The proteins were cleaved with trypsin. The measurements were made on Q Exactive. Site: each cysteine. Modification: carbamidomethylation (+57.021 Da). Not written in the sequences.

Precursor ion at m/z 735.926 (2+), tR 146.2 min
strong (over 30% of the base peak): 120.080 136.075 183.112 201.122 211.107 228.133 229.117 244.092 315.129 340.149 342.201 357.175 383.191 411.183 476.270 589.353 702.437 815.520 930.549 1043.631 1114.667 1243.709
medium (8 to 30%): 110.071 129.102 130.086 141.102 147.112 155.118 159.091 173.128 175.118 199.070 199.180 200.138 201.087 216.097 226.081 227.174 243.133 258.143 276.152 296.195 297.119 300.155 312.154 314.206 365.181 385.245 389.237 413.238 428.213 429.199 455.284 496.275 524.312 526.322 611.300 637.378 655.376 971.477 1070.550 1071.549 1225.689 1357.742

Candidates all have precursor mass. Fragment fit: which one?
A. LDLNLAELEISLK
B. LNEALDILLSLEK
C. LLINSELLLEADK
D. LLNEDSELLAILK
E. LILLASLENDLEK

Answer: B (LNEALDILLSLEK). A count of matched b and y ions gives 6 for A, 15 for B, 3 for C, 3 for D and 5 for E.

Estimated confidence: 99%
Fragment assignments: y1 = 147.112, y2 = 276.152, y3 = 389.237, y4 = 476.270, y5 = 589.353, y6 = 702.437, y7 = 815.520, y8 = 930.549, y9 = 1043.631, y10 = 1114.667, y11 = 1243.709, y12 = 1357.742, b2 = 228.133, b3 = 357.175, b4 = 428.213, y1-H2O = 129.102, y1-NH3 = 130.086, y2-H2O = 258.143, y11-H2O = 1225.689, b2-NH3 = 211.107, b3-NH3 = 340.149, b4-NH3 = 411.183, a2 = 200.138, internal-LS-CO = 173.128, internal-LS-H2O = 183.112, internal-IL-CO = 199.180, internal-EA = 201.087, internal-LS = 201.122, internal-NE-CO = 216.097, internal-NE-H2O = 226.081, internal-IL = 227.174, internal-LD = 229.117, internal-LE = 243.133, internal-NE = 244.092, internal-LLS-H2O = 296.195, internal-NEA-H2O = 297.119, internal-ALD = 300.155, internal-LLS = 314.206, internal-NEA = 315.129, internal-LDI = 342.201, internal-ALDI = 413.238, internal-EALD = 429.199, internal-LDIL = 455.284